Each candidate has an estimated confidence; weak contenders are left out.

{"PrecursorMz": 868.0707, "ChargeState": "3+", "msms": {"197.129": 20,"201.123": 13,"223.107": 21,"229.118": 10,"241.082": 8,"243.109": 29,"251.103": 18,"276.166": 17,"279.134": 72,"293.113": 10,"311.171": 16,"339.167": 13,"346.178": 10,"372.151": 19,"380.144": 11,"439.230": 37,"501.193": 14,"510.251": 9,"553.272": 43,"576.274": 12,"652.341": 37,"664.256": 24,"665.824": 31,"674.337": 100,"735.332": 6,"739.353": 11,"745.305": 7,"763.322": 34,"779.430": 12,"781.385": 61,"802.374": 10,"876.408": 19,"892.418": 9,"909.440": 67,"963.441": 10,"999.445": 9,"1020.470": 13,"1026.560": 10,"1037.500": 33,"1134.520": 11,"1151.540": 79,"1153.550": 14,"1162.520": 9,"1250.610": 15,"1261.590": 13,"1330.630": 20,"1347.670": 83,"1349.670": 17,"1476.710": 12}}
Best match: GGQEEYVLSYEPVNQQEVNYTR [0.99]
Formula: C113H168N30O41 | Calculated mass: 2601.1983 Da | Mass error: -3.1 ppm | Share of listed intensity explained: 82% | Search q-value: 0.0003 | Source protein: Disks large homolog 1 (Dlg1, E9Q9H0) | Residues: 702-723 | Protein's organism: Mus musculus | Order not shown by the fragments: G1-Q3, T21-R22
Annotation: 276.166 y2; 439.230 y3; 553.272 y4; 652.341 y5; 781.385 y6; 909.440 y7; 1037.500 y8; 1151.540 y9; 576.274 y9(2+); 1250.610 y10; 1347.670 y11; 674.337 y11(2+); 1476.710 y12; 243.109 b3; 372.151 b4; 501.193 b5; 664.256 b6; 763.322 b7; 876.408 b8; 963.441 b9; 892.418 y7-NH3; 1020.470 y8-NH3; 510.251 y8-H2O(2+); 1134.520 y9-NH3; 1330.630 y11-NH3; 665.824 y11-NH3(2+); 735.332 a7; 197.129 int(PV); 201.123 int(LS); 223.107 int(SY-CO); 229.118 int(EV); 251.103 int(SY); 293.113 int(EY); 311.171 int(PVN); 380.144 int(SYE)

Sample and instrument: Organism: Mus musculus. Sample details: material: brain. Enzyme: trypsin. MS/MS acquired on Q Exactive.